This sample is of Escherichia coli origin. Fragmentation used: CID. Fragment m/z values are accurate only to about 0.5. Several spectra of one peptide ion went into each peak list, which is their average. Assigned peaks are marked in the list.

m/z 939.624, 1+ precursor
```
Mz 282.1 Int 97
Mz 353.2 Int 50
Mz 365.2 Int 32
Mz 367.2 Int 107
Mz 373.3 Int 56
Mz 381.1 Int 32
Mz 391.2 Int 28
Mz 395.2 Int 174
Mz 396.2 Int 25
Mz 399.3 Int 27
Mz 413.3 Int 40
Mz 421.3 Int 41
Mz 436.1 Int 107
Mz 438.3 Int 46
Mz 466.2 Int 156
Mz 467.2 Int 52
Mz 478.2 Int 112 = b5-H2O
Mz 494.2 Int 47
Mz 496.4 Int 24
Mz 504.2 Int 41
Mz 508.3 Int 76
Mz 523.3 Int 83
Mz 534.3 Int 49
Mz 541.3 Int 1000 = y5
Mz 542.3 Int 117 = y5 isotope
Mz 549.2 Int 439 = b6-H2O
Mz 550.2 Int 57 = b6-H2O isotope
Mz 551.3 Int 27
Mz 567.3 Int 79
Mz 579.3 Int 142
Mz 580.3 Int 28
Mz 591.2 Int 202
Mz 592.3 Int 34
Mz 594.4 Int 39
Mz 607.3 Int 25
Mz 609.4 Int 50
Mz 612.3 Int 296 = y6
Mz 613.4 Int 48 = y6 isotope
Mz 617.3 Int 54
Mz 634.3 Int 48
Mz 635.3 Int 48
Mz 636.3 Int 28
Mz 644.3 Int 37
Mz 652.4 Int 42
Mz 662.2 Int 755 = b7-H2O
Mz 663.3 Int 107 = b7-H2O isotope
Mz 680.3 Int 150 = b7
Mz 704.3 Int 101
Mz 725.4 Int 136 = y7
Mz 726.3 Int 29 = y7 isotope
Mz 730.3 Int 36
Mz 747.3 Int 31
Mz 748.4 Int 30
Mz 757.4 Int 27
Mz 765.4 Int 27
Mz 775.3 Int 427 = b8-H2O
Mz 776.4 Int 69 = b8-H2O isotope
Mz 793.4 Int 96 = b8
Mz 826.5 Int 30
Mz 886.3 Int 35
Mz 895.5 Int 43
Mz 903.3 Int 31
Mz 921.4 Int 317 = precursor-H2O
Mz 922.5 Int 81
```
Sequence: LTIAPALLK
Assignment confidence: 99%
Elemental formula: C45H82N10O11 | Calculated mass: 938.6165 Da | Explained intensity: 60% | From protein: Transaldolase B (talB, P0A870) | Species: Escherichia coli | Order not fixed by the main ion series: L1-T2, P5-L7